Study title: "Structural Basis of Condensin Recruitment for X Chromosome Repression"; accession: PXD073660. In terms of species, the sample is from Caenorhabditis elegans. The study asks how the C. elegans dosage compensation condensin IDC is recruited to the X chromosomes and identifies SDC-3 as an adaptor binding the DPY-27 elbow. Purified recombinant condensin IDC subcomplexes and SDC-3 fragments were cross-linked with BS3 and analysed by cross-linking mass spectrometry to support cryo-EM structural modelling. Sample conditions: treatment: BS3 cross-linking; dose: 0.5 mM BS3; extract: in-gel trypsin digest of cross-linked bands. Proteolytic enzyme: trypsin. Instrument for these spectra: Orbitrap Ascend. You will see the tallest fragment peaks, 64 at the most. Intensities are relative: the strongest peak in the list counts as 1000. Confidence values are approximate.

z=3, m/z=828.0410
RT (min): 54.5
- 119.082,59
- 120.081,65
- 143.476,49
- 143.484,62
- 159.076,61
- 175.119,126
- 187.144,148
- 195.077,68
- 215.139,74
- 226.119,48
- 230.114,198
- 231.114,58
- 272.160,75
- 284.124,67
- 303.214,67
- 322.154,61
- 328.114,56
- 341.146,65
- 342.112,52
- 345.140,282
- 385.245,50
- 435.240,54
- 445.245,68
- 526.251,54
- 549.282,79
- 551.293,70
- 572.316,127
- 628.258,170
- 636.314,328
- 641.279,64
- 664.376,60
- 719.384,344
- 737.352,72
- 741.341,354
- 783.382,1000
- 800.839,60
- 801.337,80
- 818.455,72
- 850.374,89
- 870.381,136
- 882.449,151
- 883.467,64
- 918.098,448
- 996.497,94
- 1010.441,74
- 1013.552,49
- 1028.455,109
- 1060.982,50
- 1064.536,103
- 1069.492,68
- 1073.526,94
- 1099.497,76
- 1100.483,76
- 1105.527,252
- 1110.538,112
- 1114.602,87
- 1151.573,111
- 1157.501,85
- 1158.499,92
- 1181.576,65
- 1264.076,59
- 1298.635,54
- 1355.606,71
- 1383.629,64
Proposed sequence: TQDPDAIEGTASDANNVFSNLM(ox)R
P(correct): 99%
Mods: oxidation on M22
Theoretical neutral mass: 2481.1078 Da
Precursor error: -2.7 ppm
Share of listed intensity explained: 60%
Backbone bonds with an ion: 17 of 22
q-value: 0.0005
Fragment annotation:
mz,ion
175.119,y(1)
322.154,y(2)
435.240,y(3)
549.282,y(4)
636.314,y(5)
783.382,y(6)
882.449,y(7)
996.497,y(8)
1110.538,y(9)
1181.576,y(10)
1383.629,y(12)
1069.492,y(20)++
230.114,b(2)
345.140,b(3)
628.258,b(6)
741.341,b(7)
870.381,b(8)
1028.455,b(10)
1099.497,b(11)
572.316,y(5)-CH4SO
719.384,y(6)-CH4SO
818.455,y(7)-CH4SO
1060.982,y(20)-NH3++
328.114,b(3)-NH3
1010.441,b(10)-H2O
159.076,GT internal
284.124,PDA internal
341.146,QDP internal
526.251,PDAIE internal
120.081,Imm-F